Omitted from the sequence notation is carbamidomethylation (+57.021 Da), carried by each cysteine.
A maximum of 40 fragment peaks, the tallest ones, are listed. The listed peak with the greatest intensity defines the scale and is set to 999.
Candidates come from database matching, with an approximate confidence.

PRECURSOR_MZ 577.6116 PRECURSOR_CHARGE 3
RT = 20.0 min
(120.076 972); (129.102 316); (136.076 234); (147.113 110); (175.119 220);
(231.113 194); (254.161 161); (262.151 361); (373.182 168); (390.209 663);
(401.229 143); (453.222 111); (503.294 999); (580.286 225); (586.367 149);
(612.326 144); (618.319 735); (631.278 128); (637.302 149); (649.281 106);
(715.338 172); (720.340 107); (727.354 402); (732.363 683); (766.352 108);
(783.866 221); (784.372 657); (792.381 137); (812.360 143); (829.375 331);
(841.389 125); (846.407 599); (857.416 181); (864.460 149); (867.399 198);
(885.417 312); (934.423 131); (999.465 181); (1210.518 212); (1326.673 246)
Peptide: FPRPNN[+0.9840]GTNNDLQSR
Match probability: 98%
Modified residues: deamidation on N6
Elemental formula: C71H111N25O26
Theoretical neutral mass: 1729.8132 Da
Mass error: -0.1 ppm
Backbone bonds with an ion: 12 of 14
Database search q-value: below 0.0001
From protein: Serine/threonine-protein phosphatase (SMACR_00915, A0A8S8ZPH6)
Location: 193-207
Taxon: Sordaria macrospora
Peak assignments: 175.12 -> y1, 254.16 -> int(PR), 262.15 -> y2, 373.18 -> y3-NH3, 390.21 -> y3, 401.23 -> b3, 503.29 -> y4, 580.29 -> int(PRPNN[+0.9840]), 612.33 -> b5, 618.32 -> y5, 637.30 -> int(PRPNN[+0.9840]G), 715.34 -> y6-NH3, 727.35 -> b6, 732.36 -> y6, 783.87 -> y14-NH3++, 784.37 -> b7, 792.38 -> y14++, 829.38 -> y7-NH3, 846.41 -> y7, 885.42 -> b8, 999.47 -> b9, 1210.52 -> b11-H2O

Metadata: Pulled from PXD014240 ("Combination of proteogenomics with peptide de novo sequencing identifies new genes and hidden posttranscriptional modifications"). This one is from Sordaria macrospora. Experimental condition: strain: R19027 (wild type); genotype: wild type; genome: PRJNA391581; material: mycelium; time: 7 days; medium: BMM liquid medium; method: trypsin digestion, pH 8. Proteins were digested with trypsin.